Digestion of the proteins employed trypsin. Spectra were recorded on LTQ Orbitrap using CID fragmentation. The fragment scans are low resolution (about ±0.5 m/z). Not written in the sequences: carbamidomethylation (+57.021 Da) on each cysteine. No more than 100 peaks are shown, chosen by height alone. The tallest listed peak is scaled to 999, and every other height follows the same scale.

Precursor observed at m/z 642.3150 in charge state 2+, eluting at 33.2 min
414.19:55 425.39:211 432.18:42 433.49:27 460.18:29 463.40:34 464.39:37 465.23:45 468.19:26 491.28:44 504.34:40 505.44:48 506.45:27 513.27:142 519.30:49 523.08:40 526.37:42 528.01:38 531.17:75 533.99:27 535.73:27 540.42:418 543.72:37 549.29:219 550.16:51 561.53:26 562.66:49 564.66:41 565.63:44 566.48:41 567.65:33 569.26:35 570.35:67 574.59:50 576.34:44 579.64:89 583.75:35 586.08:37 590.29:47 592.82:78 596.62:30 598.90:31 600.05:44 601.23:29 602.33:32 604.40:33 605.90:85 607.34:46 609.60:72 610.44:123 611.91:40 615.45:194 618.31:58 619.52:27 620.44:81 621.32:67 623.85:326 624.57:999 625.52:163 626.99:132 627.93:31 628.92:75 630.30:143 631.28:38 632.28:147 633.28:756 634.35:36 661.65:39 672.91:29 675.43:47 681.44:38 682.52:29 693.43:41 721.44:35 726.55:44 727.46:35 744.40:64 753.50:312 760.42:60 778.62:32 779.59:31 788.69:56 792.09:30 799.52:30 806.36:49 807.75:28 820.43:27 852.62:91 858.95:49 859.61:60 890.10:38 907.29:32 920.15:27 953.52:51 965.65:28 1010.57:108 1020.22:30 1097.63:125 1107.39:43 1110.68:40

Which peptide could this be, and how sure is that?
VSSGTVNVDSYR
Estimated confidence: confident
Other possibilities: -

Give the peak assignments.
633.28 [prec-H2O++] | 540.42 [y4] | 753.50 [y6] | 549.29 [y10++] | 425.39 [y3] | 513.27 [b6-H2O] | 1097.63 [y10] | 1010.57 [y9] | 852.62 [y7] | 859.61 [b9] | 953.52 [y8] | 726.55 [b8-H2O]

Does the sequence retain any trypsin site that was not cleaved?
The peptide contains none.

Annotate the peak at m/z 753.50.
At m/z 753.50: y6, corresponding to the last 6 residues (NVDSYR), charge 1+.